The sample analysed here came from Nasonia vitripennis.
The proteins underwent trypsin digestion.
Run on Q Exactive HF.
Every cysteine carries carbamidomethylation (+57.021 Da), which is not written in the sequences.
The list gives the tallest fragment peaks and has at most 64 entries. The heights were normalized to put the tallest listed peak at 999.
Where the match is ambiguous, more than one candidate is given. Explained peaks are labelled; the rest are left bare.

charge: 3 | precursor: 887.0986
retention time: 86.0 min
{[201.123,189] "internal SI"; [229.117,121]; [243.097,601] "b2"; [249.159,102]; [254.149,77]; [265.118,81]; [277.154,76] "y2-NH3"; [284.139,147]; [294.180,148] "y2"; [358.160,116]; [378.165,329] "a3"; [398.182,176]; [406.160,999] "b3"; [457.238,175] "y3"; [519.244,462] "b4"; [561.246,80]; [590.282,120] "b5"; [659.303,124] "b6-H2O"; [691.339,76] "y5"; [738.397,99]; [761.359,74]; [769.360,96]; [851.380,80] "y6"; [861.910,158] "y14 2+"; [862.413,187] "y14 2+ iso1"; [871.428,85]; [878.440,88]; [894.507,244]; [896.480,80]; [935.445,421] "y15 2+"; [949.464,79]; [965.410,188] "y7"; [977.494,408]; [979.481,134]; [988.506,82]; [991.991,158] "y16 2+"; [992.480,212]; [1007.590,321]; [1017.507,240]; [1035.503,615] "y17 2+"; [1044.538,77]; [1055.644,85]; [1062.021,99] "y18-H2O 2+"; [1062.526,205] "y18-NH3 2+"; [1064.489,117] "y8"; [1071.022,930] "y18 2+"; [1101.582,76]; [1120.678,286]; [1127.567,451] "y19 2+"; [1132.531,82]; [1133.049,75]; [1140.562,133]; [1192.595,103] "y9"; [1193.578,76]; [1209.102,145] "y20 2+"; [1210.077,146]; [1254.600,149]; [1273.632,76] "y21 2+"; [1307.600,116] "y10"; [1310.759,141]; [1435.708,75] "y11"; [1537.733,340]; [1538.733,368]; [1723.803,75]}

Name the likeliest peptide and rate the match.
(+42.01)-AEYLASIFGTEKDKVNCSFYFK 99%
Looks chimeric with: KEPVGVVGQIIPWNYPIMMTAWK/3 at m/z 886.47, with 894.51 -> b9, 977.49 -> y8, 1007.59 -> b10, 1120.68 -> b11, 1140.56 -> y9, 1254.60 -> y10, 1537.73 -> y12